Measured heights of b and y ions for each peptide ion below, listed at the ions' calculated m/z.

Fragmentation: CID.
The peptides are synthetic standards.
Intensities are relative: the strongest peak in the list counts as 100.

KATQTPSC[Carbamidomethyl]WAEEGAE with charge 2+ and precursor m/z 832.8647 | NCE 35
(759.338) 100 b14^2+
(1135.436) 61 y10
(530.293) 35 b5
(1131.525) 35 b10
(1260.568) 34 b11
(723.820) 30 b13^2+
(695.309) 24 b12^2+
(1060.488) 23 b9
(714.378) 22 b7
(1389.610) 22 b12
(1236.484) 19 y11
(874.409) 18 b8
(791.321) 16 y7
(405.162) 14 y4
(605.241) 14 y6
(429.246) 11 b4
(534.204) 11 y5
(951.351) 7 y8
(276.119) 5 y3
(1038.383) 4 y9
(1446.632) 4 b13
(1465.590) 4 y13
(301.187) 2 b3
(627.346) 2 b6
(630.788) 2 b11^2+
(1364.542) 2 y12

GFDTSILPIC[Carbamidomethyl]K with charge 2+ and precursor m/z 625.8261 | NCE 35
(517.280) 100 y4
(734.372) 56 b7
(630.364) 19 y5
(743.448) 19 y6
(830.480) 11 y7
(421.172) 7 b4
(508.204) 7 b5
(307.143) 6 y2
(1104.539) 6 b10
(831.425) 5 b8
(931.528) 5 y8
(1046.555) 5 y9
(944.509) 3 b9
(320.124) 2 b3
(523.781) 2 y9^2+
(205.097) 1 b2
(420.228) 1 y3

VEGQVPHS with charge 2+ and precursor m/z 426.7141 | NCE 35
(624.310) 100 y6
(229.118) 44 b2
(340.162) 16 y3
(439.230) 9 y4
(753.353) 9 y7
(513.267) 7 b5
(414.198) 6 b4
(374.193) 4 b7^2+
(243.109) 3 y2
(286.140) 3 b3
(377.180) 2 y7^2+
(567.289) 2 y5

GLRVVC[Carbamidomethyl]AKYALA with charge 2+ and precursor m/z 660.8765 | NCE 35
(616.353) 100 b11^2+
(559.811) 62 b10^2+
(756.419) 44 b7
(524.292) 38 b9^2+
(525.351) 36 b5
(884.513) 31 b8
(685.381) 19 b6
(327.214) 7 b3
(426.282) 6 b4
(442.760) 6 b8^2+
(636.372) 6 y6
(565.334) 5 y5
(497.773) 4 y9^2+
(1047.577) 4 b9
(1118.614) 4 b10
(437.239) 3 y4
(632.366) 3 y11^2+
(796.402) 3 y7
(895.471) 3 y8
(203.139) 2 y2
(274.176) 2 y3
(398.705) 2 y7^2+
(448.239) 2 y8^2+
(575.824) 2 y10^2+
(994.539) 1 y9

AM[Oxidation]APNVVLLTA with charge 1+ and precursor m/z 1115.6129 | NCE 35
(925.518) 100 b9
(1026.565) 59 b10
(812.433) 29 b8
(699.349) 24 b7
(897.540) 11 y9
(826.503) 10 y8
(600.281) 7 b6
(615.408) 3 y6
(501.213) 2 b5

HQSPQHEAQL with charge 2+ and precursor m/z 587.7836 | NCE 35
(522.236) 100 b9^2+
(578.268) 54 b5
(909.442) 29 y8
(915.407) 22 b8
(422.688) 19 b7^2+
(844.370) 18 b7
(266.125) 15 b2
(715.327) 15 b6
(822.410) 15 y7
(458.207) 13 b8^2+
(519.254) 11 y9^2+
(597.299) 9 y5
(260.160) 8 y2
(353.157) 7 b3
(331.198) 6 y3
(450.210) 3 b4
(460.240) 3 y4
(1037.501) 3 y9
(358.167) 2 b6^2+
(455.225) 1 y8^2+

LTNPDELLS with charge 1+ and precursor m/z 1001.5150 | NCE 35
(896.472) 100 b8
(783.388) 49 b7
(673.340) 29 y6
(670.304) 19 b6
(787.383) 13 y7
(541.262) 6 b5
(576.288) 1 y5

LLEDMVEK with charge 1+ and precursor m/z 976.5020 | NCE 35
(701.354) 100 b6
(506.264) 96 y4
(621.291) 84 y5
(830.396) 76 b7
(602.285) 54 b5
(750.334) 50 y6
(375.224) 32 y3
(471.245) 27 b4
(863.418) 16 y7
(356.218) 10 b3

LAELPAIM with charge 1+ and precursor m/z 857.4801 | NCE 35
(708.429) 100 b7
(431.232) 50 y4
(595.345) 27 b6
(427.255) 5 b4
(544.316) 5 y5
(263.142) 3 y2
(524.308) 3 b5
(673.359) 2 y6
(314.171) 1 b3

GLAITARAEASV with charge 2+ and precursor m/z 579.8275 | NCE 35
(521.288) 100 b11^2+
(883.500) 41 b9
(954.537) 40 b10
(804.421) 29 y8
(477.772) 15 b10^2+
(551.317) 13 y11^2+
(205.118) 12 y2
(276.155) 12 y3
(456.282) 12 b5
(703.373) 11 y7
(355.234) 9 b4
(754.457) 9 b8
(242.150) 8 b3
(632.336) 8 y6
(917.505) 8 y9
(442.253) 7 b9^2+
(494.775) 7 y10^2+
(683.420) 7 b7
(476.235) 6 y5
(527.319) 6 b6
(1041.569) 6 b11
(988.542) 4 y10
(405.198) 3 y4
(459.256) 3 y9^2+
(171.113) 1 b2
(352.190) 1 y7^2+
(402.714) 1 y8^2+

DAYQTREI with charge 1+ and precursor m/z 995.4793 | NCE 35
(880.452) 100 y7
(735.342) 8 b6
(864.385) 8 b7
(579.241) 2 b5
(809.415) 2 y6
(518.293) 1 y4

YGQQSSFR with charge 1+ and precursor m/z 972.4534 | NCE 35
(752.369) 100 y6
(496.251) 92 y4
(564.241) 73 b5
(798.342) 72 b7
(477.209) 62 b4
(624.310) 62 y5
(809.390) 48 y7
(349.151) 34 b3
(651.273) 32 b6
(409.219) 29 y3

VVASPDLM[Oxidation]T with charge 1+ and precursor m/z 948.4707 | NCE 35
(829.412) 100 b8
(592.265) 55 y5
(682.377) 46 b7
(679.297) 40 y6
(750.334) 25 y7
(569.293) 3 b6
(380.185) 2 y3
(849.402) 2 y8
(454.266) 1 b5

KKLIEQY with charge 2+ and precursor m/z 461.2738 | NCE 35
(370.281) 100 b3
(182.081) 86 y1
(740.466) 86 b6
(612.408) 54 b5
(483.365) 43 b4
(310.140) 36 y2
(439.182) 25 y3
(793.445) 25 y6
(242.186) 14 b4^2+
(665.350) 14 y5
(257.197) 11 b2
(552.266) 7 y4
(397.226) 4 y6^2+